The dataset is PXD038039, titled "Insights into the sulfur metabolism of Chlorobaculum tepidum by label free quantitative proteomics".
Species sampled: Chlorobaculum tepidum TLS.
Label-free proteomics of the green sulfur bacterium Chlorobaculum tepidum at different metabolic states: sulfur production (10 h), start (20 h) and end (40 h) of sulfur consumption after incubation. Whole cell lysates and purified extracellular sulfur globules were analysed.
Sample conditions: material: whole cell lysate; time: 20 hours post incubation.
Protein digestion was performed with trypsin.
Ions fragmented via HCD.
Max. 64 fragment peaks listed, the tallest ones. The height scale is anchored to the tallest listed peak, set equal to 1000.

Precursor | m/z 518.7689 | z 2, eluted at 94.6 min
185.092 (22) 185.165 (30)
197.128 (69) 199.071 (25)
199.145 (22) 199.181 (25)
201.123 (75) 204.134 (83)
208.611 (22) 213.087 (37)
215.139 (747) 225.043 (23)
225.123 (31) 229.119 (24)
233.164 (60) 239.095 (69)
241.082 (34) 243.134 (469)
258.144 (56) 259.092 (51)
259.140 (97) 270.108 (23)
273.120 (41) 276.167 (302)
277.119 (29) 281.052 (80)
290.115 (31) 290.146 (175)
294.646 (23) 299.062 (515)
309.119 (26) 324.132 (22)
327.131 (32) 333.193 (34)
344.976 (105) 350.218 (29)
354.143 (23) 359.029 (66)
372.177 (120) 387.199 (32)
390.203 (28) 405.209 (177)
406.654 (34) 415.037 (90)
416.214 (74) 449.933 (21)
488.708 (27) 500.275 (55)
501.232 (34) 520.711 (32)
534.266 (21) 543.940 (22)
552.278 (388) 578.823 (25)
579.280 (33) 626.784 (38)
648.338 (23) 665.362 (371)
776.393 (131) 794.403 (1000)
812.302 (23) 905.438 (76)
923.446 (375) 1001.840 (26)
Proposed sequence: LEELFETR
Confidence: 99%
Chemical formula: C46H73N11O16
Monoisotopic mass: 1035.5237 Da
Explained intensity: 65%
Backbone bonds with an ion: 6 of 7
From protein: Hydrolase, haloacid dehalogenase-like family (CT1315, Q8KCU5)
Protein positions: 151-158
Taxon: Chlorobaculum tepidum
Precursor neutral mass: 1035.523 Da
Residues the ladder does not order: T7-R8
Peak annotations: 276.167 y2 +TR, 405.209 y3 +E, 552.278 y4 +F, 665.362 y5 +L, 794.403 y6 +E, 923.446 y7 +E, 243.134 b2 +LE, 372.177 b3 +E, 259.140 y2-NH3, 387.199 y3-H2O, 534.266 y4-H2O, 648.338 y5-NH3, 776.393 y6-H2O, 905.438 y7-H2O, 225.123 b2-H2O, 215.139 a2, 241.082 internal-EE-H2O, 259.092 internal-EE, 277.119 internal-FE, 390.203 internal-ELF